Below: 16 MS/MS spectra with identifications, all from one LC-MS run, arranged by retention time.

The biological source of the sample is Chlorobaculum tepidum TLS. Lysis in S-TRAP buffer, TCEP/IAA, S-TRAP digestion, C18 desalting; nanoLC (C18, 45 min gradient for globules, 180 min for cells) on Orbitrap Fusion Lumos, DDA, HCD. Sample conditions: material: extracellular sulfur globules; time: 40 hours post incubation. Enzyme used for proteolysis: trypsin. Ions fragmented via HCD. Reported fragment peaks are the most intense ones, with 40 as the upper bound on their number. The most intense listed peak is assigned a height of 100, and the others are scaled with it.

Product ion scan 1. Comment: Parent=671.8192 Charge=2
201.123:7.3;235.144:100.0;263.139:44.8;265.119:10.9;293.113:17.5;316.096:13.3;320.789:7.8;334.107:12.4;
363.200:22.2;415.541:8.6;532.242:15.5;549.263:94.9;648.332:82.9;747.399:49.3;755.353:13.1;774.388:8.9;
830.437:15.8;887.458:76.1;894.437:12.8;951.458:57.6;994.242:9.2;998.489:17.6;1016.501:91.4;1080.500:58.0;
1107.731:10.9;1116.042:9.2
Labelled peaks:
mz,ion
363.200,y3 +STR
549.263,y5 +GE
648.332,y6 +V
747.399,y7 +V
894.437,y8 +M(ox)
951.458,y9 +G
1080.500,y10 +E
263.139,b2 +VY
532.242,y5-NH3
830.437,y8-CH4SO
887.458,y9-CH4SO
1016.501,y10-CH4SO
235.144,a2
265.119,internal YE-CO
293.113,internal YE
316.096,internal EGM(ox)-H2O
334.107,internal EGM(ox)
Peptide matches:
1. VYEGM(ox)VVGESTR [0.99]

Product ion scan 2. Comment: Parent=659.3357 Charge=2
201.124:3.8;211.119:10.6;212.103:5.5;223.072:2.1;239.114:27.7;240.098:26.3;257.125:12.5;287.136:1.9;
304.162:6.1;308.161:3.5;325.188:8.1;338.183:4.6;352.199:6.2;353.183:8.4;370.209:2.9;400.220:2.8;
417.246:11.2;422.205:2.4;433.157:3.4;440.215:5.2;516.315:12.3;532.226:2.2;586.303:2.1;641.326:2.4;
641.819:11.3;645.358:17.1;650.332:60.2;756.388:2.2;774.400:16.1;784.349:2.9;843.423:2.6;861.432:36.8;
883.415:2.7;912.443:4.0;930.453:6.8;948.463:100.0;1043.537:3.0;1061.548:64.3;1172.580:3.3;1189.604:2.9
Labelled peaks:
mz,ion
304.162,y2 +ER
417.246,y3 +L
516.315,y4 +V
645.358,y5 +E
774.400,y6 +E
861.432,y7 +S
948.463,y8 +S
1061.548,y9 +I
1189.604,y10 +Q
257.125,b2 +QQ
370.209,b3 +I
287.136,y2-NH3
400.220,y3-NH3
756.388,y6-H2O
843.423,y7-H2O
930.453,y8-H2O
1043.537,y9-H2O
1172.580,y10-NH3
586.303,y10-H2O^2
239.114,b2-H2O
240.098,b2-NH3
352.199,b3-H2O
353.183,b3-NH3
440.215,b4-NH3
784.349,b7-H2O
883.415,b8-H2O
650.332,p-H2O^2
201.124,internal IS
433.157,internal SSEE
Peptide matches:
1. QQISSEEVLER [0.99]

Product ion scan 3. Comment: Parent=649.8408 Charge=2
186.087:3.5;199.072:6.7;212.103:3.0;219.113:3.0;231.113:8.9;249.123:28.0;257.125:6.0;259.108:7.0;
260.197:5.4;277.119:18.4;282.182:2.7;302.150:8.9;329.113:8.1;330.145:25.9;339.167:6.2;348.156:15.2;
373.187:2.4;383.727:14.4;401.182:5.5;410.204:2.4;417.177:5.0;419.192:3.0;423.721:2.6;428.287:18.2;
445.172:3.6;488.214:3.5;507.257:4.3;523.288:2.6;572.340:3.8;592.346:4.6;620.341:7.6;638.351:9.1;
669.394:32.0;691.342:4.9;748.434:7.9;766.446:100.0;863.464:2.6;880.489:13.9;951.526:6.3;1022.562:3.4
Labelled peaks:
mz,ion
260.197,y2 +LK
428.287,y4 +PA
572.340,y6 +GS
669.394,y7 +P
766.446,y8 +P
383.727,y8^2
880.489,y9 +N
951.526,y10 +A
1022.562,y11 +A
277.119,b2 +EF
348.156,b3 +A
419.192,b4 +A
748.434,y8-H2O
863.464,y9-NH3
259.108,b2-H2O
330.145,b3-H2O
401.182,b4-H2O
249.123,a2
186.087,internal AN
212.103,internal NP
219.113,internal FA
257.125,internal AAN
282.182,internal PAL
339.167,internal PPGS
410.204,internal PGSPA
507.257,internal PPGSPA
523.288,internal PGSPAL
Peptide matches:
1. EFAANPPGSPALK [0.99]

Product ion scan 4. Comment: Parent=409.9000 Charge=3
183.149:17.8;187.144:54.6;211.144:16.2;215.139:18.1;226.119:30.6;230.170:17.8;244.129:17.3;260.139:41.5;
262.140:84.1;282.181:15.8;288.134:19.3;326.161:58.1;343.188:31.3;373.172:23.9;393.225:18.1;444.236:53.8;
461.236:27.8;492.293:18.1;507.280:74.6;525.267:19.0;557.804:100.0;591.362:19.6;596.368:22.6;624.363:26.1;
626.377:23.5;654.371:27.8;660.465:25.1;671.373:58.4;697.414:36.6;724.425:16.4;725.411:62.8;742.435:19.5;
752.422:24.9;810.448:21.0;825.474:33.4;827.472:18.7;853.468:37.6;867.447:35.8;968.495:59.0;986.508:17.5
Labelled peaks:
mz,ion
262.140,y2 +DK
461.236,y4 +AQ
671.373,y6 +PL
827.472,y7 +R
507.280,y8^2 +W
557.804,y9^2 +T
215.139,b2 +IT
654.371,b5 +WRP
244.129,y2-H2O
373.172,y3-NH3
810.448,y7-NH3
187.144,a2
626.377,a5
282.181,internal PLA
444.236,internal TWR
525.267,internal PLAQD
Peptide matches:
1. ITWRPLAQDK [0.99]

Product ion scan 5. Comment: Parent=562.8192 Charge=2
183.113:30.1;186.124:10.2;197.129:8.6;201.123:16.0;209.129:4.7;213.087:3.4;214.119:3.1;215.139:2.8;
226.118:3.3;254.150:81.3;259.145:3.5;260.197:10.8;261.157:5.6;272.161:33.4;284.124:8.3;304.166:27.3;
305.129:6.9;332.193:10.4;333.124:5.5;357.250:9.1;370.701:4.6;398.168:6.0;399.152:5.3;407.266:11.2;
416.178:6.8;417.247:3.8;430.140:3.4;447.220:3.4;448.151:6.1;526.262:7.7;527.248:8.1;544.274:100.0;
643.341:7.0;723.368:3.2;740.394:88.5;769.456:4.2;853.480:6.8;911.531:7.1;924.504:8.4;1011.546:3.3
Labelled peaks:
mz,ion
261.157,y2 +NK
332.193,y3 +A
447.220,y4 +D
544.274,y5 +P
643.341,y6 +V
740.394,y7 +P
370.701,y7^2
853.480,y8 +L
1011.546,y10 +SA
201.123,b2 +LS
272.161,b3 +A
526.262,y5-H2O
527.248,y5-NH3
723.368,y7-NH3
183.113,b2-H2O
254.150,b3-H2O
197.129,internal PV
213.087,internal PD
284.124,internal PDA
398.168,internal PDAN
407.266,internal LPVP
Peptide matches:
1. LSALPVPDANK [0.99]

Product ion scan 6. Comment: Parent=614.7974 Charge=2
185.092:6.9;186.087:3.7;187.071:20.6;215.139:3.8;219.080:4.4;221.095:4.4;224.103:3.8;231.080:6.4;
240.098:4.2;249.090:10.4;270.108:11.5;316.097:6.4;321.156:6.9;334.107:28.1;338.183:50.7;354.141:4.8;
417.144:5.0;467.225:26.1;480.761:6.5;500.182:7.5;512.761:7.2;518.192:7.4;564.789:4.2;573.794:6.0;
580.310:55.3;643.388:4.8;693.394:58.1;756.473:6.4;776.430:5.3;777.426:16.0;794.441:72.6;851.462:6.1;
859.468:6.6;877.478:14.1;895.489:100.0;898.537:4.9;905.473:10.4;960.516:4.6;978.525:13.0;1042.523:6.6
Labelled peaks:
mz,ion
338.183,y2 +YR
467.225,y3 +E
580.310,y4 +L
693.394,y5 +L
794.441,y6 +T
895.489,y7 +T
1042.523,y8 +M(ox)
187.071,b2 +DA
334.107,b3 +M(ox)
321.156,y2-NH3
776.430,y6-H2O
877.478,y7-H2O
978.525,y8-CH4SO
512.761,y8-H2O^2
270.108,b3-CH4SO
316.097,b3-H2O
417.144,b4-H2O
518.192,b5-H2O
215.139,internal TL
219.080,internal AM(ox)
221.095,internal M(ox)T-CO
231.080,internal M(ox)T-H2O
249.090,internal M(ox)T
Peptide matches:
1. DAM(ox)TTLLEYR [0.99]

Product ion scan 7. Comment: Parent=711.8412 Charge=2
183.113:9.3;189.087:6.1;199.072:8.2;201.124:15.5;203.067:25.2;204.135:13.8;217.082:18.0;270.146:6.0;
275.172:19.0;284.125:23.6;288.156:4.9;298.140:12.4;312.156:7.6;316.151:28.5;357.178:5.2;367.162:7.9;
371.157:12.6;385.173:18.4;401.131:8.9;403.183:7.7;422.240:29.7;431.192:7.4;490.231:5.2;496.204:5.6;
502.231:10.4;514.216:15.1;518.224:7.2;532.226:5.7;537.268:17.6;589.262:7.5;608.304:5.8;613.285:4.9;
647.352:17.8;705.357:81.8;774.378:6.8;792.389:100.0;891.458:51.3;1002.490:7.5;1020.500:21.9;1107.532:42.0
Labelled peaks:
mz,ion
204.135,y2 +GK
275.172,y3 +A
422.240,y4 +F
537.268,y5 +D
608.304,y6 +A
705.357,y7 +P
792.389,y8 +S
891.458,y9 +V
1020.500,y10 +E
1107.532,y11 +S
203.067,b2 +SD
316.151,b3 +L
403.183,b4 +S
532.226,b5 +E
774.378,y8-H2O
1002.490,y10-H2O
298.140,b3-H2O
385.173,b4-H2O
514.216,b5-H2O
613.285,b6-H2O
288.156,a3
183.113,internal LS-H2O
189.087,internal SE-CO
199.072,internal SE-H2O
201.124,internal LS
217.082,internal SE
284.125,internal PAD
371.157,internal SPAD
431.192,internal PADF
502.231,internal PADFA
Peptide matches:
1. SDLSEVSPADFAGK [0.99]

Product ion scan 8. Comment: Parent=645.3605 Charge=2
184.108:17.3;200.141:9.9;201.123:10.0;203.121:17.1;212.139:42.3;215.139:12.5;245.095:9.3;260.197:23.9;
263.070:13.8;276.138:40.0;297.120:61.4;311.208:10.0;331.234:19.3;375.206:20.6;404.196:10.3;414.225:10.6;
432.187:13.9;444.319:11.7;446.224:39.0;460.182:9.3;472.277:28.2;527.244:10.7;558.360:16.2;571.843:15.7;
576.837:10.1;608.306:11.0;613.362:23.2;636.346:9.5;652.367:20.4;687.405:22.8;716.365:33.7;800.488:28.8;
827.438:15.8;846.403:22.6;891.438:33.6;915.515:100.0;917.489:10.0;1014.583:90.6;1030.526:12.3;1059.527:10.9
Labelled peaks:
mz,ion
260.197,y2 +LK
331.234,y3 +A
444.319,y4 +L
558.360,y5 +N
687.405,y6 +E
800.488,y7 +L
915.515,y8 +D
1014.583,y9 +V
571.843,y10^2 +K
276.138,b2 +M(ox)K
375.206,b3 +V
846.403,b7
1030.526,b9 +LA
212.139,b2-CH4SO
311.208,b3-CH4SO
613.362,p-CH4SO^2
Peptide matches:
1. M(ox)KVDLENLALK [0.99]

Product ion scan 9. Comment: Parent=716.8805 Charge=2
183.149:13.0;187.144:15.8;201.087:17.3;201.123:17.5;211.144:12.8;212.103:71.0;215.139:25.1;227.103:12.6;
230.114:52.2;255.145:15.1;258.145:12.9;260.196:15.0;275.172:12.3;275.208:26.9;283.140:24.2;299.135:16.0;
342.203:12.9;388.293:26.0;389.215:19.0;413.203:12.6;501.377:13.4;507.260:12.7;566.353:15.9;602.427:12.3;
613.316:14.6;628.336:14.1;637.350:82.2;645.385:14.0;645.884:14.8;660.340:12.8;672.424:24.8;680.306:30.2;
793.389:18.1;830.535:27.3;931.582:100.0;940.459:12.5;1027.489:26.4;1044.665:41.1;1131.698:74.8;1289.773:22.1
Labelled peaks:
mz,ion
507.260,y4
660.340,y11^2
211.144,b2 +LP
628.336,y11-CH4SO^2
183.149,a2
Peptide matches:
1. LPELNM(ox)VIVM(ox)NK [0.90]

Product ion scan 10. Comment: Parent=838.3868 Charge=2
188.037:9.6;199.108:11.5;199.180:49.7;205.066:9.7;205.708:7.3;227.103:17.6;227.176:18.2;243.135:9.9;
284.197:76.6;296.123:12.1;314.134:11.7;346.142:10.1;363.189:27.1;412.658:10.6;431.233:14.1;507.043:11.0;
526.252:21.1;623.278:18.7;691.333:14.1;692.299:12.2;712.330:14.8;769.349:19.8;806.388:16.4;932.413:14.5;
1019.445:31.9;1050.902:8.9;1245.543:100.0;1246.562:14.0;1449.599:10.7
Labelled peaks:
mz,ion
363.189,y3 +SEK
526.252,y4 +Y
712.330,y5 +W
769.349,y6 +G
932.413,y7 +Y
1019.445,y8 +S
1245.543,y10 +PE
623.278,y10^2
1449.599,y12 +GM(ox)
227.176,b2 +LL
284.197,b3 +G
431.233,b4 +M(ox)
199.180,a2
806.388,p-CH4SO^2
199.108,internal PE-CO
205.066,internal GM(ox)
227.103,internal PE
296.123,internal PES-H2O
314.134,internal PES
Peptide matches:
1. LLGM(ox)PESYGWYSEK [0.99]

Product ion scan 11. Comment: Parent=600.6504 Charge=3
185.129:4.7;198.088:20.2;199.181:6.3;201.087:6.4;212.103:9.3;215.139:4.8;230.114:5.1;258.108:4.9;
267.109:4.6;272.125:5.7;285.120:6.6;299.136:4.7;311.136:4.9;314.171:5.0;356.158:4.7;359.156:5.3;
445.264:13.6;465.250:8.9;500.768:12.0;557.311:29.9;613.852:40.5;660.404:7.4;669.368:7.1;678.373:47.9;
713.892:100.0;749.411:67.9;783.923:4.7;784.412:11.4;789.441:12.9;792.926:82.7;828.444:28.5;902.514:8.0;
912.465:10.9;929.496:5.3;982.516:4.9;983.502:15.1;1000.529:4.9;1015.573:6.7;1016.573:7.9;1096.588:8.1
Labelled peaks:
mz,ion
445.264,y3 +NRR
929.496,y8
465.250,y8^2
1000.529,y9 +A
500.768,y9^2
557.311,y10^2 +L
613.852,y11^2 +I
678.373,y12^2 +E
713.892,y13^2 +A
749.411,y14^2 +A
792.926,y15^2 +S
828.444,y16^2 +A
784.412,y6-NH3
912.465,y8-NH3
982.516,y9-H2O
983.502,y9-NH3
1096.588,y10-NH3
669.368,y12-H2O^2
783.923,y15-H2O^2
198.088,b3-H2O
285.120,b4-H2O
356.158,b5-H2O
185.129,internal LA
201.087,internal AE
212.103,internal ASA-H2O
230.114,internal ASA
272.125,internal AAE
314.171,internal AEI
359.156,internal SAAE
Peptide matches:
1. GSASAAEILAGALQDNRR [0.99]

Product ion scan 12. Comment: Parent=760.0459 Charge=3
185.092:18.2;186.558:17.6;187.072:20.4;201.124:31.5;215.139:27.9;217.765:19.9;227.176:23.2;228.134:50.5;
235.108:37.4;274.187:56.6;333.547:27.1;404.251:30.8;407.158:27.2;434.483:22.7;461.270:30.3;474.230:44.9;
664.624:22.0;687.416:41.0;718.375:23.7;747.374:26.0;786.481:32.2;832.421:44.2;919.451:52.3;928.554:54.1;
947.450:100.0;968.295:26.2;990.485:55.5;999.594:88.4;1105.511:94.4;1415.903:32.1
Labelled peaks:
mz,ion
404.251,y4
461.270,y5 +G
718.375,y7 +EQ
832.421,y8 +N
919.451,y9 +S
990.485,y10 +A
1105.511,y11 +D
747.374,b7
947.450,b9 +AE
474.230,b9^2
187.072,internal DA
227.176,internal LL
Peptide matches:
1. SM(ox)AEKLAAELLDASNEQGASVK [0.90]

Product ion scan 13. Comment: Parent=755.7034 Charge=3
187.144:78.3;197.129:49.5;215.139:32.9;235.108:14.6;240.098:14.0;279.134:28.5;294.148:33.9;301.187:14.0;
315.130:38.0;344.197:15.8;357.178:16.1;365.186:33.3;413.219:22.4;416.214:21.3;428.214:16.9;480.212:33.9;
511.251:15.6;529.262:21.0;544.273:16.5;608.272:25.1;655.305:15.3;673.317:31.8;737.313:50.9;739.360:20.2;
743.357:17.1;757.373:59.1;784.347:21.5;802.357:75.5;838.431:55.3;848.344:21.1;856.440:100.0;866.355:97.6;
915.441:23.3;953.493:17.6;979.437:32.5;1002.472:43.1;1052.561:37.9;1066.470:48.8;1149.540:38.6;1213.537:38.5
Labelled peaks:
mz,ion
294.148,y2 +M(ox)K
365.186,y3 +A
480.212,y4 +D
608.272,y5 +Q
737.313,y6 +E
866.355,y7 +E
979.437,y8 +I
1066.470,y9 +S
1213.537,y10 +F
215.139,b2 +TL
529.262,b5 +GEQ
757.373,b7 +ID
856.440,b8 +V
953.493,b9 +P
1052.561,b10 +V
301.187,y3-CH4SO
416.214,y4-CH4SO
544.273,y5-CH4SO
673.317,y6-CH4SO
802.357,y7-CH4SO
848.344,y7-H2O
915.441,y8-CH4SO
1002.472,y9-CH4SO
1149.540,y10-CH4SO
197.129,b2-H2O
511.251,b5-H2O
739.360,b7-H2O
838.431,b8-H2O
187.144,a2
235.108,internal FS
315.130,internal GEQ
344.197,internal PVF
357.178,internal QID
428.214,internal LGEQ
Peptide matches:
1. TLGEQIDVPVFSIEEQDAM(ox)K [0.99]

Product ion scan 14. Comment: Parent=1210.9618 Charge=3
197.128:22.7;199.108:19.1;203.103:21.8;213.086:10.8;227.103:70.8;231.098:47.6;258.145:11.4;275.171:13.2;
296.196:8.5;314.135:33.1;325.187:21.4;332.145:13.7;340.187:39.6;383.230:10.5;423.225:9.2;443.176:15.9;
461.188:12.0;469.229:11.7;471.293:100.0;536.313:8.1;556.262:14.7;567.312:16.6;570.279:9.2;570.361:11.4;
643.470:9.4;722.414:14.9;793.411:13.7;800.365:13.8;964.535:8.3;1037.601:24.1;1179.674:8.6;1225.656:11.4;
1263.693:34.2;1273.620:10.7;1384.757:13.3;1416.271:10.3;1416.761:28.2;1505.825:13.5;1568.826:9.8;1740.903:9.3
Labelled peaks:
mz,ion
275.171,y2 +QK
471.293,y4 +PV
570.361,y5 +V
1037.601,y9
1263.693,y11 +PE
1505.825,y13 +LE
1416.271,y25^2
231.098,b2 +TE
332.145,b3 +T
461.188,b4 +E
800.365,b7 +PEL
258.145,y2-NH3
213.086,b2-H2O
314.135,b3-H2O
443.176,b4-H2O
203.103,a2
197.128,internal PV
199.108,internal EP-CO
227.103,internal EP
296.196,internal PVV
325.187,internal PVQ
340.187,internal PEL
383.230,internal PVVS
469.229,internal EPEL
567.312,internal PQLEV
1416.761,y25^2 isotope
Peptide matches:
1. TETEPELPVVSPELEIKSM(ox)LEPEPQLEVPVQK [0.90]

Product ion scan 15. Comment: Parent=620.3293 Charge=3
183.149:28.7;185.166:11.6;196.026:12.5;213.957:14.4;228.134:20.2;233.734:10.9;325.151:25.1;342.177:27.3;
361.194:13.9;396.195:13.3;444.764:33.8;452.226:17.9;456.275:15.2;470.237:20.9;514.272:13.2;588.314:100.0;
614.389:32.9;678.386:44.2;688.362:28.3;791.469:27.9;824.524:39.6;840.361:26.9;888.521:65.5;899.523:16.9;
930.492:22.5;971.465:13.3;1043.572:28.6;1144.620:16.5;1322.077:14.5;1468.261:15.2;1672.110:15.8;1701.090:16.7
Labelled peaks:
mz,ion
678.386,y6
791.469,y7 +I
888.521,y8 +P
444.764,y8^2
342.177,b3 +QNV
470.237,b4 +Q
971.465,b8
614.389,y6-CH4SO
824.524,y8-CH4SO
325.151,b3-NH3
452.226,b4-H2O
840.361,b7-H2O
Peptide matches:
1. QNVQWSDLPIVM(ox)LTAK [0.90]

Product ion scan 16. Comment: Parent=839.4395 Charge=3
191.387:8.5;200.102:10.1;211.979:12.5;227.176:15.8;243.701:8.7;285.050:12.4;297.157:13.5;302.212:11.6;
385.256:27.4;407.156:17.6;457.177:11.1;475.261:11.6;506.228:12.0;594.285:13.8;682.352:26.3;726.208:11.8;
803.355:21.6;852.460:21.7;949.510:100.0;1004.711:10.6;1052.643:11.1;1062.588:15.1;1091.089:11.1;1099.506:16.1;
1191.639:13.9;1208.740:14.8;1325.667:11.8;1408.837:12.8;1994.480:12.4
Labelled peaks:
mz,ion
682.352,y6
852.460,y8 +GI
949.510,y9 +P
475.261,y9^2
1062.588,y10 +L
1191.639,y11 +E
407.156,b4
506.228,b5 +V
803.355,b8 +PAE
1099.506,b11 +PAQ
1325.667,b13 +LI
200.102,internal AQ
227.176,internal LI
297.157,internal PAQ
594.285,internal PAEPAQ
Peptide matches:
1. YGGEVPAEPAQLIELPGIGVYTSR [0.90]